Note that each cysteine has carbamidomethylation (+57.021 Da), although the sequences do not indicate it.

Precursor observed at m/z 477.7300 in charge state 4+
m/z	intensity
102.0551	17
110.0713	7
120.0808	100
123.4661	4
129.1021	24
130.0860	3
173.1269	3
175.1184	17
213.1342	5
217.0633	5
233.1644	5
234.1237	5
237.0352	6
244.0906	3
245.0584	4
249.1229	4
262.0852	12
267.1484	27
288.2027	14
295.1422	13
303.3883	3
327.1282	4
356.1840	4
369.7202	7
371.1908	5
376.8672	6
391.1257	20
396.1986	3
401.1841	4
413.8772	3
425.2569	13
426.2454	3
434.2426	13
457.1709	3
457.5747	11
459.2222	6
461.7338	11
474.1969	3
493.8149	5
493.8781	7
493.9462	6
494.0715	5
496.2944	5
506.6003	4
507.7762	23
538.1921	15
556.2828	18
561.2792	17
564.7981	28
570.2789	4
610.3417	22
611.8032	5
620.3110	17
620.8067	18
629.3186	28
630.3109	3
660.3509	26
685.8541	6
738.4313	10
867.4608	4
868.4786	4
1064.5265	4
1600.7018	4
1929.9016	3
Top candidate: M[Oxidation]NEFLENFEKNAHLR
Estimated confidence: near certain
Lower-ranked matches: none
Modified residues: oxidation on M1
Formula: C83H126N24O26S
Mass error: -4.5 ppm
Bond coverage: 13 of 14
From protein: Protein NipSnap homolog 3A (NIPSNAP3A, Q9UFN0)
Residues: 49-63
Species: Homo sapiens
Observed mass: 1906.891 Da
Stretches of unproven order: M1-N2
Fragment ions: {"175.1184": "y_1", "288.2027": "y_2", "425.2569": "y_3", "213.1342": "y_3²⁺", "496.2944": "y_4", "610.3417": "y_5", "738.4313": "y_6", "369.7202": "y_6²⁺", "434.2426": "y_7²⁺", "507.7762": "y_8²⁺", "564.7981": "y_9²⁺", "376.8672": "y_9³⁺", "629.3186": "y_10²⁺", "685.8541": "y_11²⁺", "457.5747": "y_11³⁺", "506.6003": "y_12³⁺", "262.0852": "b_2", "391.1257": "b_3", "538.1921": "b_4", "556.2828": "y_9-NH3²⁺", "620.3110": "y_10-H2O²⁺", "620.8067": "y_10-NH3²⁺", "245.0584": "b_2-NH3", "327.1282": "b_3-CH4SO", "474.1969": "b_4-CH4SO", "461.7338": "parent-CH4SO⁴⁺", "244.0906": "internal-NE", "102.0551": "immonium E", "110.0713": "immonium H", "120.0808": "immonium F"}

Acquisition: The sample analysed here came from Homo sapiens. Experimental condition: clinical group: acute myeloid leukemia; method: Q Exactive LC-MS/MS. Enzymatic digestion was performed using trypsin. Fragmentation by HCD.